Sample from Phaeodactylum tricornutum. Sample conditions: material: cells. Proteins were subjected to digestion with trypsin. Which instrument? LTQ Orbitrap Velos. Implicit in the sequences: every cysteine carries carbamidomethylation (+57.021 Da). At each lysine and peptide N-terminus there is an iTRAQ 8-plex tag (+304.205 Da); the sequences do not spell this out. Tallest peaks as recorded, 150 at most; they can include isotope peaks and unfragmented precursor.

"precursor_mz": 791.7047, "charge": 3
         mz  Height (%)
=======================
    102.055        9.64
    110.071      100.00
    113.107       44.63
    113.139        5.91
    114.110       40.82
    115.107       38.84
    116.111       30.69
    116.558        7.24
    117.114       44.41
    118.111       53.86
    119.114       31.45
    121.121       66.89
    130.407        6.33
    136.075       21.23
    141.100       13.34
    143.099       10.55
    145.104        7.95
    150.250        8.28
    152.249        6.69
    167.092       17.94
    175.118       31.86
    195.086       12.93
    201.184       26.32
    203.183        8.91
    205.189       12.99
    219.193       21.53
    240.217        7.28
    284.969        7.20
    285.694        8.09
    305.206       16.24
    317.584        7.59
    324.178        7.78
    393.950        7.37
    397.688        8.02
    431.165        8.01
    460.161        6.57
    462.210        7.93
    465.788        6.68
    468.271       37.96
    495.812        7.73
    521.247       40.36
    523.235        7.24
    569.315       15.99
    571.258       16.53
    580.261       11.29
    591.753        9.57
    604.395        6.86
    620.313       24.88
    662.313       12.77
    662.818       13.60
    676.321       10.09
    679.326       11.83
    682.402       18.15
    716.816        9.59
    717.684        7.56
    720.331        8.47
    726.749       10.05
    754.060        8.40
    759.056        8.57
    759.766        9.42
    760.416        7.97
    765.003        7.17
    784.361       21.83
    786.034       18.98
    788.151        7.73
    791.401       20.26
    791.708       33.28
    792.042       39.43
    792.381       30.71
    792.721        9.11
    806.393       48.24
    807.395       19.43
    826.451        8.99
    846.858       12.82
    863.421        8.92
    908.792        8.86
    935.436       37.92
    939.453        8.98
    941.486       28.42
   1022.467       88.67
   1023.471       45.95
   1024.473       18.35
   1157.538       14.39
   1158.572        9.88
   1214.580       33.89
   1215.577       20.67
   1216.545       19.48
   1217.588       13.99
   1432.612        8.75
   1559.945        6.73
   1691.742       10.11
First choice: YTISGDSEGHSEWVSCVR (confident, 99%)
Modifications: only the fixed ones
Bond coverage: 13 of 17
Assigned peaks: 102.055 = imm E, 110.071 = imm H, 113.107 = tag reporter, 114.110 = tag reporter, 115.107 = tag reporter, 116.111 = tag reporter, 117.114 = tag reporter, 118.111 = tag reporter, 119.114 = tag reporter, 121.121 = tag reporter, 136.075 = imm Y, 167.092 = internal-GH-CO, 175.118 = y(1), 195.086 = internal-GH, 468.271 = b(1), 521.247 = y(4), 569.315 = b(2), 571.258 = y(9)-H2O^2, 580.261 = y(9)^2, 620.313 = y(5), 676.321 = b(10)^2, 682.402 = b(3), 716.816 = y(12)^2, 784.361 = b(12)^2, 786.034 = precursor-NH3^3, 791.708 = precursor^3, 792.042 = precursor^3 iso1, 792.381 = precursor^3 iso2, 792.721 = precursor^3 iso3, 806.393 = y(6), 807.395 = y(6) iso1, 826.451 = b(5), 935.436 = y(7), 941.486 = b(6), 1022.467 = y(8), 1023.471 = y(8) iso1, 1024.473 = y(8) iso2, 1157.538 = b(8), 1214.580 = b(9), 1215.577 = b(9) iso1, 1216.545 = y(10), 1432.612 = y(12)